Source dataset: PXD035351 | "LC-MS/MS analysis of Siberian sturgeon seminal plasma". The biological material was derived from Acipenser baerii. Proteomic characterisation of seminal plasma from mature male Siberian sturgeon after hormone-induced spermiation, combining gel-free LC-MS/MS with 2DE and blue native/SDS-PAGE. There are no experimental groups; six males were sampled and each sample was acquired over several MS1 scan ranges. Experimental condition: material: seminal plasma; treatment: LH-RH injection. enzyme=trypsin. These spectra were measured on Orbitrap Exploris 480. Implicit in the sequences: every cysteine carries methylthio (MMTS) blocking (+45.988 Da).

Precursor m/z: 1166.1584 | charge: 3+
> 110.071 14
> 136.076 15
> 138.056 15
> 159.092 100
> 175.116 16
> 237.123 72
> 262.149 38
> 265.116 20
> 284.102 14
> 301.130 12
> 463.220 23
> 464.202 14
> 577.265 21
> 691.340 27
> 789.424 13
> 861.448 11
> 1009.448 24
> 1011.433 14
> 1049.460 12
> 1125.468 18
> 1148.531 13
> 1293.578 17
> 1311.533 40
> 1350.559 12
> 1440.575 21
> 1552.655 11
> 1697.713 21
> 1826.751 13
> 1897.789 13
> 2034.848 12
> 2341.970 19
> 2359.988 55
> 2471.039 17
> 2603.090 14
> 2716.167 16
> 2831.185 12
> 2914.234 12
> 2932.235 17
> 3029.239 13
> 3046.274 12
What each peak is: 110.071 Imm-H, 136.076 Imm-Y, 159.092 Imm-W, 237.123 a2, 262.149 y2, 265.116 b2, 301.130 int(WN), 691.340 y6, 861.448 y8, 1125.468 y10, 1311.533 y12, 1440.575 y13, 1697.713 y16, 1826.751 y17, 1897.789 y18, 2034.848 y19, 2341.970 y22-H2O, 2359.988 y22, 2471.039 y23-H2O, 2603.090 y24, 2716.167 y25, 2831.185 y26, 2914.234 y27-H2O, 2932.235 y27, 3029.239 y28-NH3, 3046.274 y28
Possible sequences:
  TYWNTDLNEPNNHAEGSLEGEDCAVLNSN(deam)SR (0.70)
  TYWNTDLNEPNNHAEGSLEGEDCAVLN(deam)SNSR (0.10)
These differ only in where the modification sits.
Protein: C-type lectin domain family 4 member F (EOD39_21389, A0A444UST5)
Protein positions: 85-115
Precursor neutral mass: 3495.453 Da